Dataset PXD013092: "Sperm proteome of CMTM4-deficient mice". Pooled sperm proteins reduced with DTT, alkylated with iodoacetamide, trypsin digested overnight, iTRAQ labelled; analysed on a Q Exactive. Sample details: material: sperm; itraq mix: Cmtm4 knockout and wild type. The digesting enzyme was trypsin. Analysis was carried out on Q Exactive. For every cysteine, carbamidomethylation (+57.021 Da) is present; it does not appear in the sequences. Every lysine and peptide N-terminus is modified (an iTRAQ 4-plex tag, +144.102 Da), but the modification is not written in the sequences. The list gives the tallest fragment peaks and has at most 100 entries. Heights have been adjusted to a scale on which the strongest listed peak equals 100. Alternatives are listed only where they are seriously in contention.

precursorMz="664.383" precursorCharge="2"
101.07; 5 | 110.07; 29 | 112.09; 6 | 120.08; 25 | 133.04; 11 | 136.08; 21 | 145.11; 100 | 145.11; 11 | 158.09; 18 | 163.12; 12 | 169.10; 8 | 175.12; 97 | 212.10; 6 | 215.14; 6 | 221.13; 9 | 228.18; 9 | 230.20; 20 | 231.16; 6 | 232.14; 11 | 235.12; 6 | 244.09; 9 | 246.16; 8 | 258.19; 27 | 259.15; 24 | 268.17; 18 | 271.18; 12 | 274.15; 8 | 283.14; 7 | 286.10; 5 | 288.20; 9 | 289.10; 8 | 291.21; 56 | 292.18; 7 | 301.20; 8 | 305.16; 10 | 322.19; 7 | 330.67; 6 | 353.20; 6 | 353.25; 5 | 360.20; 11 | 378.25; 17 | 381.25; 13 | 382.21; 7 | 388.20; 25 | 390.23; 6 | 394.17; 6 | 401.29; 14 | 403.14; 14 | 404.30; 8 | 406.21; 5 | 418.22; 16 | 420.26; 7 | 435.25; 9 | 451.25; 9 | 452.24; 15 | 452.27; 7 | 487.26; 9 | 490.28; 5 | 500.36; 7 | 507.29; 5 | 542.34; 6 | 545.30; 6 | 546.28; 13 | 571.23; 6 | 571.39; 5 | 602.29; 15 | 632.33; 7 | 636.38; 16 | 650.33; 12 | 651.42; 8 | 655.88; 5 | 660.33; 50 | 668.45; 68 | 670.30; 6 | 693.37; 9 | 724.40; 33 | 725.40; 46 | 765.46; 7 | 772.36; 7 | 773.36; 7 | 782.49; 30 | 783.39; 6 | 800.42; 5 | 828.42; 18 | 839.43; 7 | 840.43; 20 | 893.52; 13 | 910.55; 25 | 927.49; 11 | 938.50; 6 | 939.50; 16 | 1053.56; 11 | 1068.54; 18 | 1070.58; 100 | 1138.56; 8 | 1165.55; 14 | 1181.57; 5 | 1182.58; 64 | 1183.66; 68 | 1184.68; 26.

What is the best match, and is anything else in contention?
#1 ICQNPAVIIR [99%]

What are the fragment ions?
- 175.12: y_1
- 288.20: y_2
- 401.29: y_3
- 500.36: y_4
- 571.39: y_5
- 668.45: y_6
- 782.49: y_7
- 910.55: y_8
- 1070.58: y_9
- 258.19: b_1
- 418.22: b_2
- 546.28: b_3
- 660.33: b_4
- 828.42: b_6
- 927.49: b_7
- 158.09: y_1-NH3
- 271.18: y_2-NH3
- 651.42: y_6-NH3
- 765.46: y_7-NH3
- 893.52: y_8-NH3
- 1053.56: y_9-NH3
- 230.20: a_1
- 390.23: a_2
- 632.33: a_4
- 800.42: a_6
- 655.88: precursor-NH3++
- 268.17: internal-PAV
- 283.14: internal-NPA
- 381.25: internal-PAVI
- 382.21: internal-NPAV
- 403.14: internal-CQN
- 101.07: immonium Q
- 112.09: immonium R-NH3
- 133.04: immonium C(cam)
- 145.11: tag ion

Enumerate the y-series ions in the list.
y1, y2, y3, y4, y5, y6, y7, y8 and y9.

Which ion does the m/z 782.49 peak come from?
m/z 782.49 = y_7; the last 7 residues (NPAVIIR), charge 1+.

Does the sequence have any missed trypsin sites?
The peptide contains none.

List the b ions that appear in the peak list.
b1, b2, b3, b4, b6 and b7.